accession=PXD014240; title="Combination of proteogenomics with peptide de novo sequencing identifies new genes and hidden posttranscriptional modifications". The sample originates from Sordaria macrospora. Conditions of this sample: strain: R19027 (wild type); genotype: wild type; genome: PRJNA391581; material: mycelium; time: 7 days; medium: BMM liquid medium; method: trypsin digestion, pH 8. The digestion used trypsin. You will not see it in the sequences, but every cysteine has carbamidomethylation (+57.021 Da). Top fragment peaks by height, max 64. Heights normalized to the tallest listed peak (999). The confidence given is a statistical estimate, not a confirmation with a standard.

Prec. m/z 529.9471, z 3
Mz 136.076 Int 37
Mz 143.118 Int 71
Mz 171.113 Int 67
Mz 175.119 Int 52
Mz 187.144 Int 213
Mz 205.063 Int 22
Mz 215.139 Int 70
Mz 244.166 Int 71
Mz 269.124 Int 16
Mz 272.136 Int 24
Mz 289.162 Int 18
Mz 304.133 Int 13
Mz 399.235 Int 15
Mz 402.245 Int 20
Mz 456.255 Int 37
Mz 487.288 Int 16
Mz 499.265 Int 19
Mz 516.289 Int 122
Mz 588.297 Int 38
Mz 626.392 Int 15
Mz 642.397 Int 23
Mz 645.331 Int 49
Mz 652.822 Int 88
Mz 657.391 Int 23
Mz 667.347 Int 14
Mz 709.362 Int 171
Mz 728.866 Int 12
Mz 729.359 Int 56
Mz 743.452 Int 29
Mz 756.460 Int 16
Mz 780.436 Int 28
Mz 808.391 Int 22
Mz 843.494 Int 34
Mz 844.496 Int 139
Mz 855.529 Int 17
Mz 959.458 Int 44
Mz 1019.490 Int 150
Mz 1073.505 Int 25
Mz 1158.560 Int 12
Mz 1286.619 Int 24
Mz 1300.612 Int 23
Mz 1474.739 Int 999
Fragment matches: 1474.739 (y12), 709.362 (y11(2+)), 1019.490 (y8), 516.289 (y4), 652.822 (y10(2+)), 143.118 (a2), 171.113 (b2), 729.359 (y12-NH3(2+)), 175.119 (y1), 645.331 (y5), 588.297 (y9(2+)), 456.255 (internal GLER), 136.076 (imm(Y)), 780.436 (b7), 272.136 (y2-NH3), 1286.619 (y10-H2O), 808.391 (y6), 402.245 (y3), 499.265 (y4-NH3), 289.162 (y2), 399.235 (internal LER), 728.866 (y12-H2O(2+)), 1158.560 (y9-NH3)
Best match: LGLERPNYENLNR (99%)
Calculated monoisotopic mass: 1586.8165 Da | Backbone bonds with an ion: 11 of 12 | Protein match: Tubulin alpha chain (SMACR_08161, A0A8S8ZBB6) | Protein's organism: Sordaria macrospora | Measured neutral mass: 1586.819 Da | Specificity: one end was not made by the enzyme